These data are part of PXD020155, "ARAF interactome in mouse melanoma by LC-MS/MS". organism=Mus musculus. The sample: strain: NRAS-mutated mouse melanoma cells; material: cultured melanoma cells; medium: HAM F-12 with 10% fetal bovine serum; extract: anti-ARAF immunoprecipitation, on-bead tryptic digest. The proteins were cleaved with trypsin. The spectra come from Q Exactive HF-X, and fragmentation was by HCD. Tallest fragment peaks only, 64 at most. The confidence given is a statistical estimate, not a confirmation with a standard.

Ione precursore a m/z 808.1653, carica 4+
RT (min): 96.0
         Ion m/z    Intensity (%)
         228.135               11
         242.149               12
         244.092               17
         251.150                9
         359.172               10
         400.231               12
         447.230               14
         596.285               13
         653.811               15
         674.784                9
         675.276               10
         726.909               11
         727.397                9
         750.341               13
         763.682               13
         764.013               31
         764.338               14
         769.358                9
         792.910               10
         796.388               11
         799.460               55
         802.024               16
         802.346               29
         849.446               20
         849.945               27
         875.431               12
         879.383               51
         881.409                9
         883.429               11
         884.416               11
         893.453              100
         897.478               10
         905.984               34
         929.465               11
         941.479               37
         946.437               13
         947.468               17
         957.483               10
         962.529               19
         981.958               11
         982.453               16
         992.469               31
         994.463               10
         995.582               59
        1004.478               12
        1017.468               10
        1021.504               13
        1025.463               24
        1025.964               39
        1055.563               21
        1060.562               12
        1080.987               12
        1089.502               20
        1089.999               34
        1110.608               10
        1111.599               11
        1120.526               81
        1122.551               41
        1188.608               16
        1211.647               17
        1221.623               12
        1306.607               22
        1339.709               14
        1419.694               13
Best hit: VDRSYEELQWLLNMIQTDPVPYVRHK
Reliability: 99%
Not ruled out: none close
Modifications: none | Bond coverage: 13 of 25 | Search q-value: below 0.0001 | Source protein: Transcription initiation factor TFIID subunit 2 (Taf2, Q8C176) | Residues: 890-915 | Taxon: Mus musculus | Measured neutral mass: 3228.632 Da | Stretches of unproven order: V1-E6, N13-M14, P19-V20, P21-K26
Fragment matches: 359.172: internal-LNM, 400.231: y6^2+, 653.811: b10^2+, 726.909: y12^2+, 750.341: b6, 799.460: y6, 849.446: y14^2+, 849.945: y14^2+ M+1, 879.383: b7, 897.478: y15-17^2+, 905.984: y15^2+, 962.529: y16^2+, 992.469: b8, 995.582: y8, 1055.563: y17^2+, 1110.608: y9, 1120.526: b9, 1211.647: y10, 1306.607: b10, 1339.709: y11, 1419.694: b11